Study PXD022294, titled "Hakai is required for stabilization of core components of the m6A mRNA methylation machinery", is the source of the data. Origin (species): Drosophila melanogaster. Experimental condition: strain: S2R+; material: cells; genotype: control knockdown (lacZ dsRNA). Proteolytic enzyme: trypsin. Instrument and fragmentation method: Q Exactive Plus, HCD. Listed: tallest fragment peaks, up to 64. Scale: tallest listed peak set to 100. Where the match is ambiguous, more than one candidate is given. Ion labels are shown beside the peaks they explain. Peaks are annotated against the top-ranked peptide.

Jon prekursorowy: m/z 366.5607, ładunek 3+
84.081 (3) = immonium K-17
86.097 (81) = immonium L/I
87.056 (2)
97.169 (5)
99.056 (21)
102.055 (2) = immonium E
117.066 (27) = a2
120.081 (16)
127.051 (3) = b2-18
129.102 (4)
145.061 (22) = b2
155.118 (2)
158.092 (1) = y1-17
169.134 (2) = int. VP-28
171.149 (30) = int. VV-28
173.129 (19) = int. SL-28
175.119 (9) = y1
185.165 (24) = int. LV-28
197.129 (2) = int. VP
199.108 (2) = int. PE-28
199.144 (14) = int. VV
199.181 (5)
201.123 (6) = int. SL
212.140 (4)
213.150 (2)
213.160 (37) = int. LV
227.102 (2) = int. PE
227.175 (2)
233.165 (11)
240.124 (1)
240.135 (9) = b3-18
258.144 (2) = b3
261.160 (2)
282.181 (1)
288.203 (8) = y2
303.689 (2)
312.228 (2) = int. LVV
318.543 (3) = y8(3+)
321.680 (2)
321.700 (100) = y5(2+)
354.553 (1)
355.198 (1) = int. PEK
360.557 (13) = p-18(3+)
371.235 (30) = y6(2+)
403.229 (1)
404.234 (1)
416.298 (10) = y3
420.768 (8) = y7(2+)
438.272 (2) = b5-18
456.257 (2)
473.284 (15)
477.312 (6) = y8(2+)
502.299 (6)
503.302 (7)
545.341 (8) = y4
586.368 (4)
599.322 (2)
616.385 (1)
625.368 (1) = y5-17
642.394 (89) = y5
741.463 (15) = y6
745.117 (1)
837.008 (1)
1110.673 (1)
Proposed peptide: GSLVVPEKLR (0.99)
Mods: none
Calculated mass: 1096.6604 Da
Order not fixed by the main ion series: G1-S2